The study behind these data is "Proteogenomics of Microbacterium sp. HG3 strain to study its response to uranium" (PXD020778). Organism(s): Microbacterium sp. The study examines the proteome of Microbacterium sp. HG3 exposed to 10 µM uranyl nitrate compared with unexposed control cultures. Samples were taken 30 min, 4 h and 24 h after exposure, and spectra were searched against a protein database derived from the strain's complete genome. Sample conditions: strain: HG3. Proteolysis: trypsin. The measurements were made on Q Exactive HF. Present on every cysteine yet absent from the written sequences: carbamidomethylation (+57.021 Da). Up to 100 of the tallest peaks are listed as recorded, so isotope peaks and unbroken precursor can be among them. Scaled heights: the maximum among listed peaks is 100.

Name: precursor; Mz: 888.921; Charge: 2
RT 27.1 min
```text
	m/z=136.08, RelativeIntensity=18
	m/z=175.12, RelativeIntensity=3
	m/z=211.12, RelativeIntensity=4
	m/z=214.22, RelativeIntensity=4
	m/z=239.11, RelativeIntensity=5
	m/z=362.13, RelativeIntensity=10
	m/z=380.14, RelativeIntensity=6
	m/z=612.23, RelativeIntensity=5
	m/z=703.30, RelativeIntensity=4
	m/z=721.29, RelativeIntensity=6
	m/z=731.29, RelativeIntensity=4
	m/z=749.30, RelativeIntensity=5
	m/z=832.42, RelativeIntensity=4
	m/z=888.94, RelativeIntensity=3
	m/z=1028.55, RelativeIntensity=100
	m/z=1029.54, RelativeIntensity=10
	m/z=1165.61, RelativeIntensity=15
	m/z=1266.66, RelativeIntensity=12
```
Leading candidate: DTYMTHPVSNQLSQR
Estimated confidence: highly likely
Could also be: none close
Modifications: none | Monoisotopic mass: 1775.8261 Da | Share of listed intensity explained: 87% | Bonds covered: 6 of 14 | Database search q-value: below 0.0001
Identified fragments: 175.12 y1, 832.42 y7, 1028.55 y9, 1165.61 y10, 1266.66 y11, 380.14 b3, 612.23 b5, 749.30 b6, 362.13 b3-H2O, 731.29 b6-H2O, 211.12 int TH-CO, 239.11 int TH, 136.08 imm(Y)